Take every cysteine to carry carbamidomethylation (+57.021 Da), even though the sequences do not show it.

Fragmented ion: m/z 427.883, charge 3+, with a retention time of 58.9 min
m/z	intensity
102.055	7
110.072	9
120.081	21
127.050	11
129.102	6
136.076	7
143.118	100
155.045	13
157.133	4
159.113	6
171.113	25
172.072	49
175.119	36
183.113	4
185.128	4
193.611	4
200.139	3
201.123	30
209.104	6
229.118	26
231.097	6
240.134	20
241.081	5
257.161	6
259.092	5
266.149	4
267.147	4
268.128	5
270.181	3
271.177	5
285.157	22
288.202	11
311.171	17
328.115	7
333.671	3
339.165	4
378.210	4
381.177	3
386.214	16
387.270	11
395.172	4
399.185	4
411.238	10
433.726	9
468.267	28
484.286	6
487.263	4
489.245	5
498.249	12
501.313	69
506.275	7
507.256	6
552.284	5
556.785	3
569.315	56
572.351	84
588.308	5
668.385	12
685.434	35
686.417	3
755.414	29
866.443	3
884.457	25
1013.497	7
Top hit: ADAHWITTPNR [90%]
Mods: none; Calculated mass: 1280.6262 Da; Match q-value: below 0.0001; Species: Mus musculus; Measured neutral mass: 1280.627 Da; Residues whose order the peaks leave open: A1-H4, W5-I6, P9-N10
Assignments:
175.119,y1
386.214,y3
193.611,y3²⁺
487.263,y4
588.308,y5
395.172,b4
110.072,imm(H)
Likely co-fragmented peptide: GIVEESVTGVHR (3+, m/z 428.23): b2 171.113, b3 270.181, y4 468.267, y5 569.315, y6 668.385, y7 755.414, y8 884.457, y9 1013.497

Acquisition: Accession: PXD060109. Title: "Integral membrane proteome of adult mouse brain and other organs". The origin of the sample is Mus musculus. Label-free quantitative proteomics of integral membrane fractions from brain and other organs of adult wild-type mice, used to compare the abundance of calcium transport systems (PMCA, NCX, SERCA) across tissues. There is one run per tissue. Sample details: genotype: wild type; material: forebrain; extract: integral membrane fraction (carbonate-extracted); time: adult. Proteins were subjected to digestion with trypsin.